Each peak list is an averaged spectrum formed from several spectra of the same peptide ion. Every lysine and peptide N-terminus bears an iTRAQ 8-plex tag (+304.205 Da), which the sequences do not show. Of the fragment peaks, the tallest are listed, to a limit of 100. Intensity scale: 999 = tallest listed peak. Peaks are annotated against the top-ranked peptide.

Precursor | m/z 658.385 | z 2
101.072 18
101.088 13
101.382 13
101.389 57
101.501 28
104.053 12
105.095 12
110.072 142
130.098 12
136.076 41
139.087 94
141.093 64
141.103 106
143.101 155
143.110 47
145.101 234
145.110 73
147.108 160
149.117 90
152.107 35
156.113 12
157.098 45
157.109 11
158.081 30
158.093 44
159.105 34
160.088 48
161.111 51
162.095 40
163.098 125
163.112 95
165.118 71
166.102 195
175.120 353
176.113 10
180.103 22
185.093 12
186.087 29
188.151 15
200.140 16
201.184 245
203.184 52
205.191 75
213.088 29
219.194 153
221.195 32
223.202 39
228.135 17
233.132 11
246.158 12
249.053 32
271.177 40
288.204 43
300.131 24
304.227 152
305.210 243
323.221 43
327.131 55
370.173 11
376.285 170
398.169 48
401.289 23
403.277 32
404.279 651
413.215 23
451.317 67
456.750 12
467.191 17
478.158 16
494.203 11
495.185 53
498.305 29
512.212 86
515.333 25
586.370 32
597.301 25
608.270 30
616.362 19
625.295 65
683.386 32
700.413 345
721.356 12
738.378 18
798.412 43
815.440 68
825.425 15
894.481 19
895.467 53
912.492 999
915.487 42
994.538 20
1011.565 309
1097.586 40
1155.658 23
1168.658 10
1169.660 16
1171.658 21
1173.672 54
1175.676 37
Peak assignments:
175.120: y_1
288.204: y_2
401.289: y_3
515.333: y_4
586.370: y_5
700.413: y_6
815.440: y_7
912.492: y_8
456.750: y_8^2
404.279: b_1
616.362: b_3
915.487: b_6
157.109: y_1-H2O
158.093: y_1-NH3
271.177: y_2-NH3
498.305: y_4-NH3
683.386: y_6-NH3
798.412: y_7-NH3
894.481: y_8-H2O
895.467: y_8-NH3
376.285: a_1
185.093: int PD-CO
186.087: int NA
200.140: int NI-CO
213.088: int PD
228.135: int NI
300.131: int NAN
327.131: int PDN
398.169: int PDNA
413.215: int NANI
512.212: int PDNAN
625.295: int PDNANI
305.210: whole tag
Interpretation: VPDNANIIR (high)
Mods: only the fixed ones | Share of listed intensity explained: 49% | Cleavages seen: 8 of 8 | Protein match: Hydrogenase-1 large chain (hyaB, P0ACD8) | Taxon: Escherichia coli | Stretches of unproven order: none

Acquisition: The biological source of the sample is Escherichia coli. Fragmentation used: HCD.